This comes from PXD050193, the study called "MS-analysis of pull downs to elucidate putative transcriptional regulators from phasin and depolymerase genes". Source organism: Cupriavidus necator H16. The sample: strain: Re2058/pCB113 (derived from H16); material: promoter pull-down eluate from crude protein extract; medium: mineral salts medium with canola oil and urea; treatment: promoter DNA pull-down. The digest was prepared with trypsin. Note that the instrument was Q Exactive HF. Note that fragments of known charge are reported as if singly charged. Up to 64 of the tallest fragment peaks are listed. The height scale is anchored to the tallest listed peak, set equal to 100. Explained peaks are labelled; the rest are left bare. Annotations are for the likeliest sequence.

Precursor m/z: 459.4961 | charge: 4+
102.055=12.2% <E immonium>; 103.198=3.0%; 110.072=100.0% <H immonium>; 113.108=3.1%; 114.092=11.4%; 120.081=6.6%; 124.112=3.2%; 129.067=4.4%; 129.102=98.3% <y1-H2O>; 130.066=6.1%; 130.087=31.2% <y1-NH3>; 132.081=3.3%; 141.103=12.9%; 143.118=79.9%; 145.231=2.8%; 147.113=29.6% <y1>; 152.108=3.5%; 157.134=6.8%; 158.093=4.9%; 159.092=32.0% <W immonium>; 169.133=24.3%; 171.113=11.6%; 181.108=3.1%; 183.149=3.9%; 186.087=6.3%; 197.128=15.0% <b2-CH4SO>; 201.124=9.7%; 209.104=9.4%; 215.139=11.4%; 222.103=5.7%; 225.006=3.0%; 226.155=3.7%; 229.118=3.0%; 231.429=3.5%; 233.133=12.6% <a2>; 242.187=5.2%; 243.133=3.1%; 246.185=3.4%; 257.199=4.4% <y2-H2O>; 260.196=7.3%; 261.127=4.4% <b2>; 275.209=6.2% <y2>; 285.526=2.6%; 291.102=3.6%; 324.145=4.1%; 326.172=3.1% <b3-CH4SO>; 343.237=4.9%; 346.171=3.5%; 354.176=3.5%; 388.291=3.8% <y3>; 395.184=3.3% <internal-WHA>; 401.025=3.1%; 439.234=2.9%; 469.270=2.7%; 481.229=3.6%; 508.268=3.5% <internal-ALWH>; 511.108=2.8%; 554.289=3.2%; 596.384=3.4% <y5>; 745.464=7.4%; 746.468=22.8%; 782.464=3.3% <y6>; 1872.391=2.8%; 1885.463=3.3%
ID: M[Oxidation]IELDHNALWHALKK - probable, 90%
Formula: C83H131N23O22S | Calculated monoisotopic mass: 1833.9560 Da | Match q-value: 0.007 | Protein match: Large ribosomal subunit protein bL25 (rplY, Q0KEP9) | Protein positions: 38-52 | Measured neutral mass: 1833.955 Da | Order not shown by the fragments: M1-I2, E3-L9, H11-A12